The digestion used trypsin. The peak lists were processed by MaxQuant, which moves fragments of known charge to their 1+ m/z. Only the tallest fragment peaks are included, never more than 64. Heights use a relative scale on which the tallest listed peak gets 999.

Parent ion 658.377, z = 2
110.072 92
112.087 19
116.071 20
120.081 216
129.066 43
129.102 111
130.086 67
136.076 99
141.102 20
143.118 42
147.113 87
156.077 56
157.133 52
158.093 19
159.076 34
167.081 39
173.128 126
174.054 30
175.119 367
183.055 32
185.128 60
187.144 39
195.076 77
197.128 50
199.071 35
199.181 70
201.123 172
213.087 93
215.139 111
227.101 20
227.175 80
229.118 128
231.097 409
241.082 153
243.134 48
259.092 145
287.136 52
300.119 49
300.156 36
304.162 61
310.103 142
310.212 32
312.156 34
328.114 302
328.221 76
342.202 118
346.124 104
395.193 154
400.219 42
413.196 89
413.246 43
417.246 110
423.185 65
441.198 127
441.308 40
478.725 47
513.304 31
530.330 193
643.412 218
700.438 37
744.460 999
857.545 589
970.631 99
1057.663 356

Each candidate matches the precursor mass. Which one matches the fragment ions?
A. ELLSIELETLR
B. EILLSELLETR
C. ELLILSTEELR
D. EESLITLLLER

Which one? D, EESLITLLLER.

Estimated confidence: 99%
What each peak is: 744.46: y6; 857.55: y7; 231.10: a2; 175.12: y1; 1057.66: y9; 328.11: b3-H2O; 643.41: y5; 530.33: y4; 201.12: internal-SL; 241.08: b2-H2O; 259.09: b2; 441.20: b4-H2O; 173.13: internal-SL-CO; 215.14: internal-IT; 417.25: y3; 346.12: b3; 970.63: y8; 227.18: internal-LI; 328.22: internal-LIT; 199.18: internal-LI-CO; 304.16: y2; 287.14: y2-NH3; 197.13: internal-IT-H2O; 243.13: internal-LE; 400.22: y3-NH3; 441.31: internal-LITL; 187.14: internal-IT-CO; 310.21: internal-LIT-H2O; 513.30: y4-NH3; 112.09: R-NH3 immonium; 158.09: y1-NH3